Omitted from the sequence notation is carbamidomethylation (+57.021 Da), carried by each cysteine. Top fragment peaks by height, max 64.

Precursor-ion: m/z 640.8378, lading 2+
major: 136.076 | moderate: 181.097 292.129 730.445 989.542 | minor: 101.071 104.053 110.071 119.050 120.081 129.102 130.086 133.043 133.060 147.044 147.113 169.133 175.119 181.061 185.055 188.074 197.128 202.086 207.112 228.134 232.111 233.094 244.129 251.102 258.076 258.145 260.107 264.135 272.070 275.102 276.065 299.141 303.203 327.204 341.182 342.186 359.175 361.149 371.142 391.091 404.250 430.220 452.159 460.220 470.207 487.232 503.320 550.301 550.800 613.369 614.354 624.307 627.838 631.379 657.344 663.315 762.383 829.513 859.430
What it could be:
* YQCVVQVTGVK (high, 99%)
PTMs: only the fixed ones; Chemical formula: C56H93N15O17S; Theoretical neutral mass: 1279.6595 Da; Precursor error: +1.2 ppm; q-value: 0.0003; Observed mass: 1279.661 Da; Stretches of unproven order: Y1-Q2, G9-V10
Peak annotations: imm Y 136.08, b2 292.13, y7 730.45, y9 989.54, y4 404.25, b2-NH3 275.10, y1-H2O 129.10, y1 147.11, internal CV-CO 232.11, internal CV 260.11, y8 829.51, y5 503.32, y3 303.20, y6 631.38, b3 452.16, y1-NH3 130.09, y10-H2O++ M+1 550.80, imm C(cam) 133.04, y10-H2O++ 550.30, internal CVV 359.18, internal VQ 228.13, internal VVQ 327.20, imm Q 101.07, internal QCVV 487.23, a2 264.14, y6-NH3 614.35, internal VTG 258.15, y6-H2O 613.37

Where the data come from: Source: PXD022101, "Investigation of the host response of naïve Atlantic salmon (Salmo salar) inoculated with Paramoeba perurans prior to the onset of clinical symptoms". Organism(s): Salmo salar. Conditions of this sample: material: blood serum. Peptides were generated by digestion with trypsin. The fragmentation method was HCD, and the measurements were made on Q Exactive.